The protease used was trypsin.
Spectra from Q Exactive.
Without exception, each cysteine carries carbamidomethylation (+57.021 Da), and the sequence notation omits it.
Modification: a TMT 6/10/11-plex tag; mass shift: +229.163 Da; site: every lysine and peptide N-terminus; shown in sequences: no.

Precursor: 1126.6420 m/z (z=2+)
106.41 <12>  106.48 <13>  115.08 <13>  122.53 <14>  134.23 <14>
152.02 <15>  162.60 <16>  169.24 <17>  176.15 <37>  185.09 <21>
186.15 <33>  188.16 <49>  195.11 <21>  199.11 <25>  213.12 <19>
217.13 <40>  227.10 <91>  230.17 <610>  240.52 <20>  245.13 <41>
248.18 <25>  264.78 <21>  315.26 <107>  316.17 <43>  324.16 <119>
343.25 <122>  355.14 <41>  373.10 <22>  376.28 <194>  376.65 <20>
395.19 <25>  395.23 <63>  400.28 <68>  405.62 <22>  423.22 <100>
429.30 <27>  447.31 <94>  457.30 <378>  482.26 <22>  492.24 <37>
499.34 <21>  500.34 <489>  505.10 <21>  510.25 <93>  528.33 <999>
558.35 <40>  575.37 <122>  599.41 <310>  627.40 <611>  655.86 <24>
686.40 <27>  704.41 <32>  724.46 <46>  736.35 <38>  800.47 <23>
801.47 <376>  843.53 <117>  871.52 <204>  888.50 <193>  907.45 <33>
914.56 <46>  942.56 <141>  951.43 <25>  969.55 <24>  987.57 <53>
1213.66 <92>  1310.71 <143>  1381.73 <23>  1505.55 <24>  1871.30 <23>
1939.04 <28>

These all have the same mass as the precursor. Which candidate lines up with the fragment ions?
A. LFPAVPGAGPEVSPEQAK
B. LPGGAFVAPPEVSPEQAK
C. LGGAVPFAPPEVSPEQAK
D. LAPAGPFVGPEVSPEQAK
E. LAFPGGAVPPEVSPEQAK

The answer is C, LGGAVPFAPPEVSPEQAK. b and y ions matched: 9 for A, 14 for B, 18 for C, 9 for D and 12 for E.

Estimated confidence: high, 99%
Fragment matches: internal-PP = 195.11; internal-PE-CO = 199.11; internal-PF-CO = 217.13; internal-PE = 227.10; tag ion = 230.17; internal-PF = 245.13; a1 = 315.26; internal-PFA = 316.17; internal-PPE = 324.16; b1 = 343.25; y1 = 376.28; internal-APPE = 395.19; b2 = 400.28; internal-PPEV = 423.22; a3 = 429.30; y2 = 447.31; b3 = 457.30; a4 = 500.34; internal-PPEVS = 510.25; b4 = 528.33; y3-NH3 = 558.35; y3 = 575.37; a5 = 599.41; b5 = 627.40; y10^2 = 655.86; y4-H2O = 686.40; y4 = 704.41; b6 = 724.46; y5 = 801.47; a7 = 843.53; b7 = 871.52; y6 = 888.50; a8 = 914.56; b8 = 942.56; y7-H2O = 969.55; y7 = 987.57; y9 = 1213.66; y10 = 1310.71